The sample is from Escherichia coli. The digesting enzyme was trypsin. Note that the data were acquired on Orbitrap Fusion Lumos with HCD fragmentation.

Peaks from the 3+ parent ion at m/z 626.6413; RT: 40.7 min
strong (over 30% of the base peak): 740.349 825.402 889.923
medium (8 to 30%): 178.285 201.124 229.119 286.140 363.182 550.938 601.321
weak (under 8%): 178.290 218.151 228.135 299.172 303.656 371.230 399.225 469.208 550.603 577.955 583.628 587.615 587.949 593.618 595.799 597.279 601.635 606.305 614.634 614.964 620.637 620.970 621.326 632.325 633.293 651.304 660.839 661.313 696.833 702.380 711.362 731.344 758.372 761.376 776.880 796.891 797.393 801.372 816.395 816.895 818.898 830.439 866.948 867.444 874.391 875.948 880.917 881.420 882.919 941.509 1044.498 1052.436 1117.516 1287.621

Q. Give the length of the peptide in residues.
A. Residue count: 17.

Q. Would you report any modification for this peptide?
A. No, there is none to report.

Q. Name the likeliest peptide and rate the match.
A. VEGISALRDESDKDGMR
ID confidence: 99%

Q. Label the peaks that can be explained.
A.
ion	m/z
y3	363.182
y5	606.305
y5^2+	303.656
y8^2+	469.208
y9	1052.436
y11^2+	661.313
y12^2+	696.833
y13^2+	740.349
y14^2+	796.891
y15^2+	825.402
y15^3+	550.603
y16^2+	889.923
y16^3+	593.618
b2	229.119
b3	286.140
b4	399.225
b9	941.509
b14^2+	758.372
y13-H2O^2+	731.344
y15-H2O^2+	816.395
y15-NH3^2+	816.895
y16-H2O^2+	880.917
a2	201.124
a4	371.230
prec-H2O^3+	620.637
prec-NH3^3+	620.970
y15^3+ isotope	550.938
y14^2+ isotope	797.393
y16-H2O^2+ isotope	881.420